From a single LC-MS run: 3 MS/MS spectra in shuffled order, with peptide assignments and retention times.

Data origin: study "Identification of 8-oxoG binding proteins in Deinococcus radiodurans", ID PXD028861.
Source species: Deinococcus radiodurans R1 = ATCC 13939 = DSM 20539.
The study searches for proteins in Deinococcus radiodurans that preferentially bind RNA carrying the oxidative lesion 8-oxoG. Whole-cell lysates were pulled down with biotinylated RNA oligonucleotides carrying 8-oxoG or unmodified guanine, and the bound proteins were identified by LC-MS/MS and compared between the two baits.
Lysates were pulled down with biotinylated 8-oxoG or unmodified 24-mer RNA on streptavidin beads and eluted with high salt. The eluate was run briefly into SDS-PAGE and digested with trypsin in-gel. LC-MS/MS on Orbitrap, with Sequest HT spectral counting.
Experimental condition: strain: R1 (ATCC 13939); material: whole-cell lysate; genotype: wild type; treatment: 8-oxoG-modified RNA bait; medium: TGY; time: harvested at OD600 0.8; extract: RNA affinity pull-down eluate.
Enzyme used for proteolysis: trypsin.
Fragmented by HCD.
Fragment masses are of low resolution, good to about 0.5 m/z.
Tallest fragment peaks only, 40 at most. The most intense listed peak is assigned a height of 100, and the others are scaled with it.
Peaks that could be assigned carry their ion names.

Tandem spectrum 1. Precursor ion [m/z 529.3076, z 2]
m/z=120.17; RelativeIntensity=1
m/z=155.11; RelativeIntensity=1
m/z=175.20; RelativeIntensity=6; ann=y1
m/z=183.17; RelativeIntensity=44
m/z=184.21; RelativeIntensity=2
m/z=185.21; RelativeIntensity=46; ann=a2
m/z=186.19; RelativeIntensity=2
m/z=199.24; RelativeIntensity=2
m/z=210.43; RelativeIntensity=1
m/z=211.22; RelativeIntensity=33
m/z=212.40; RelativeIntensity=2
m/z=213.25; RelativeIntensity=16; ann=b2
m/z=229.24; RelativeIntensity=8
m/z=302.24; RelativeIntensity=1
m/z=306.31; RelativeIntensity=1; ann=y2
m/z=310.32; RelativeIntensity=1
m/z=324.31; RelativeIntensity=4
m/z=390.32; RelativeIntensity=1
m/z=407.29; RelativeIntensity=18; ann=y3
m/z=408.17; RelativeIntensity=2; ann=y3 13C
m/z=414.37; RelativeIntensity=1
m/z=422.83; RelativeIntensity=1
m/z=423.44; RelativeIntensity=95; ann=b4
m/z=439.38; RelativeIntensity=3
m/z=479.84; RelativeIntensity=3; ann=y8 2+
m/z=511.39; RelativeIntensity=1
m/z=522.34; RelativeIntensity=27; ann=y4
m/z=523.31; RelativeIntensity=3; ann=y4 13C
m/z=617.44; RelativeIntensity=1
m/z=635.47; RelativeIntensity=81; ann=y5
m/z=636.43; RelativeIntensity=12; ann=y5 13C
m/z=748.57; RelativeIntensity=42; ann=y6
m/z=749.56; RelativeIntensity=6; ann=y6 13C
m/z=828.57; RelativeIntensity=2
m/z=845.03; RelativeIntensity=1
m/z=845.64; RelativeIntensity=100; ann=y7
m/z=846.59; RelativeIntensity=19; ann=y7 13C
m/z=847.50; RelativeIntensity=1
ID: VLPLIDTMR
Conf.: 99%
Not ruled out: none in contention
tR = 75.6 min

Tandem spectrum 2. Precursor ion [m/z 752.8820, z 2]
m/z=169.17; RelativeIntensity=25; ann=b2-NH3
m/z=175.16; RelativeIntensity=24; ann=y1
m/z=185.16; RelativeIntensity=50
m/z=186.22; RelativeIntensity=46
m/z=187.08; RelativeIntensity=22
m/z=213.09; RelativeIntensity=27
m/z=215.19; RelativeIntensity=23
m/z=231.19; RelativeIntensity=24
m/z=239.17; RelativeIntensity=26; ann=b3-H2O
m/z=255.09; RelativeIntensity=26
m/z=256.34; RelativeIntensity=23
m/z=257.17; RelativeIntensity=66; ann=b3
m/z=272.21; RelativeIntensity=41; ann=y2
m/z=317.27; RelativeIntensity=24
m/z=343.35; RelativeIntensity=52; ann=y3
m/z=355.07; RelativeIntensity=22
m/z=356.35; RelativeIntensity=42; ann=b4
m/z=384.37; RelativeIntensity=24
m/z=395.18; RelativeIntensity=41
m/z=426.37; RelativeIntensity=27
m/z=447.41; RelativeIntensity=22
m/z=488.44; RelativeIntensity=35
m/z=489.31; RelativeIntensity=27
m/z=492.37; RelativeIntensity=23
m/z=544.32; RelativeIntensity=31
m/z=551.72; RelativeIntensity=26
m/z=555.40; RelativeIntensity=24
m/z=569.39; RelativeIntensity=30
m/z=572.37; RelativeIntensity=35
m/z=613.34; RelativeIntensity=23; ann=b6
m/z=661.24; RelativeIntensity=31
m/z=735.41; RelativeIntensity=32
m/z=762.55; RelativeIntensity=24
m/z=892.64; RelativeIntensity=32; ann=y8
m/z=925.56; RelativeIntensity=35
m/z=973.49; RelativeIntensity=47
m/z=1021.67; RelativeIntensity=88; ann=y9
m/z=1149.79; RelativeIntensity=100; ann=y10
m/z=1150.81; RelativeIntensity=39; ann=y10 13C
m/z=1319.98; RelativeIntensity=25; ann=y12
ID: GQAVQEMFASIAPR
Conf.: 99%
Not ruled out: none in contention
tR = 87.0 min

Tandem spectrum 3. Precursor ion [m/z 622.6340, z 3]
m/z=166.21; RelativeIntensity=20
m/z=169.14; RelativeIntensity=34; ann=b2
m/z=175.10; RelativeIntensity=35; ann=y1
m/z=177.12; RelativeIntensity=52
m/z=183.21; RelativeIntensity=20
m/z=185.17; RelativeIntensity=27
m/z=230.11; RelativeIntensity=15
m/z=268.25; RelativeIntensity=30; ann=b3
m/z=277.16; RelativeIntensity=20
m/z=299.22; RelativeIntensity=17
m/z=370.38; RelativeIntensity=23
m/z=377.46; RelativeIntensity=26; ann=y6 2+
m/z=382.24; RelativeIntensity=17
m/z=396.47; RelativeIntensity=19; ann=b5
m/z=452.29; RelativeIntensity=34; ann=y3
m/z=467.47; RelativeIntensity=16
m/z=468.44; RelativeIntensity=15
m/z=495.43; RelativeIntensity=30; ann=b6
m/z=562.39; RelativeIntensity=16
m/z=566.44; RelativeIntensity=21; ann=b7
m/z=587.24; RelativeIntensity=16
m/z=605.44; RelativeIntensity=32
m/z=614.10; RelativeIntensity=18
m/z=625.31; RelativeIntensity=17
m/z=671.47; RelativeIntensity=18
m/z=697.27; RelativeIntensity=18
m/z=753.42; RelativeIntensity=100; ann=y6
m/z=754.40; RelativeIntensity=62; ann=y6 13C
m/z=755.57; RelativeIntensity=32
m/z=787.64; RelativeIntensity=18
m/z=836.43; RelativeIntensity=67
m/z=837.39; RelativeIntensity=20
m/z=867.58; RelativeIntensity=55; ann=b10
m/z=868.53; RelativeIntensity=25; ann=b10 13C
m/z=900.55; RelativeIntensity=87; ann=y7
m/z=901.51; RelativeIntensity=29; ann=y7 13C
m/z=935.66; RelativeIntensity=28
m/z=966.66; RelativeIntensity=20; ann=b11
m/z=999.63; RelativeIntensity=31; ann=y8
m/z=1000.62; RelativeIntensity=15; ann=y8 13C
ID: APVAGVAMGLVM[+15.9949]EGDNYR
Conf.: 99%
Not ruled out: none in contention
tR = 84.4 min